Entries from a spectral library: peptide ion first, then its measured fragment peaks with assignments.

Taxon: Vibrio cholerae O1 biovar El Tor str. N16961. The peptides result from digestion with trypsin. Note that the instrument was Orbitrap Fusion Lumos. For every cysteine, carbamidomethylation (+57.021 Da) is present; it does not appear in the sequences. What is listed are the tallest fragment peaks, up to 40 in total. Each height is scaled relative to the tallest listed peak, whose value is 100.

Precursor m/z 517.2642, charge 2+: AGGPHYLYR
932.472 = 2.61
905.469 = 2.51 = y7+
859.406 = 2.45 = b8+
848.447 = 3.95 = y6+
819.385 = 100.00
751.389 = 12.21 = y5+
706.301 = 54.74
696.347 = 4.27 = b7+
688.290 = 7.04
614.331 = 23.86 = y4+
583.260 = 3.40 = b6+
577.259 = 47.12
555.270 = 3.09 = a6+
520.237 = 2.57
508.261 = 5.51 = prec-H2O++
499.744 = 2.99
481.746 = 20.76 = y8++
453.236 = 15.81 = y7++
451.267 = 8.98 = y3+
424.724 = 12.68 = y6++
420.199 = 3.99 = b5+
410.196 = 3.55
392.204 = 4.69 = a5+
391.194 = 4.23
376.198 = 10.92 = y5++
338.183 = 4.28 = y2+
328.224 = 5.19
262.151 = 8.39
243.134 = 8.00
235.120 = 3.22
215.139 = 51.17
199.181 = 3.35
187.144 = 93.51
175.119 = 10.27 = y1+
158.093 = 2.28 = a3+
143.118 = 2.42
136.076 = 2.60 = imm Y
129.103 = 3.37
110.072 = 3.57 = imm H
101.071 = 3.23 = a2+
Estimated probability: 99%

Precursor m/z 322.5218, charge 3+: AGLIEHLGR
724.410 = 48.95 = y6+
611.326 = 100.00 = y5+
594.311 = 11.66
593.316 = 20.03 = y5-H2O+
540.257 = 9.44
482.283 = 95.51 = y4+
465.263 = 8.31
447.251 = 9.42
435.271 = 6.76
380.193 = 26.44 = int. IEH
362.709 = 14.98 = y6++
362.184 = 10.04 = int. IEH-H2O
345.225 = 65.48 = y3+
313.917 = 6.20
306.165 = 11.47 = y5++
305.165 = 10.52
297.161 = 19.90 = y5-H2O++
288.203 = 11.56
267.109 = 23.11 = int. EH
251.151 = 22.24 = int. HL
249.098 = 29.83 = int. EH-H2O
241.645 = 61.13 = y4++
237.135 = 6.27
232.141 = 44.68 = y2+
223.157 = 10.31 = int. HL-CO
221.104 = 11.90
215.139 = 19.30
199.180 = 25.68
197.129 = 6.86
175.119 = 60.84 = y1+
171.112 = 13.99 = int. GL
158.092 = 14.04 = y1-NH3+
143.118 = 65.48 = int. GL-CO
136.075 = 6.16
129.102 = 10.11
129.066 = 17.79 = b2+
120.081 = 37.96
112.087 = 7.64 = imm R-NH3
110.071 = 54.88 = imm H
101.071 = 15.97 = a2+
Estimated probability: 99%

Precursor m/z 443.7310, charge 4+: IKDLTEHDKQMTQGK
935.457 = 4.25 = y8+
765.862 = 12.25 = y13++
708.344 = 6.29 = y12++
700.472 = 100.00
698.381 = 10.19
651.811 = 10.97 = y11++
642.801 = 4.72 = y11-H2O++
601.405 = 48.93
592.278 = 5.30 = y10-H2O++
564.281 = 7.28 = y5+
553.610 = 9.28 = y14+++
548.270 = 11.15
547.937 = 8.26
536.770 = 9.41 = y9++
530.368 = 22.55
459.329 = 6.35
433.240 = 8.14 = y4+
387.202 = 8.44
359.029 = 7.46
355.072 = 6.04
350.739 = 25.34
315.168 = 5.32 = y3-NH3+
313.187 = 6.57
299.061 = 5.59
286.176 = 13.28 = b5++
275.209 = 7.63
242.188 = 6.72 = b2+
239.095 = 22.16
221.084 = 27.34
204.135 = 11.71 = y2+
201.123 = 22.12
187.108 = 49.27 = y2-NH3+
175.119 = 7.06
159.113 = 91.46
159.098 = 4.58
149.045 = 7.03
147.113 = 13.82 = y1+
130.087 = 4.64 = y1-NH3+
129.102 = 64.70 = y1-H2O+
110.071 = 6.00 = imm H
Estimated probability: 99%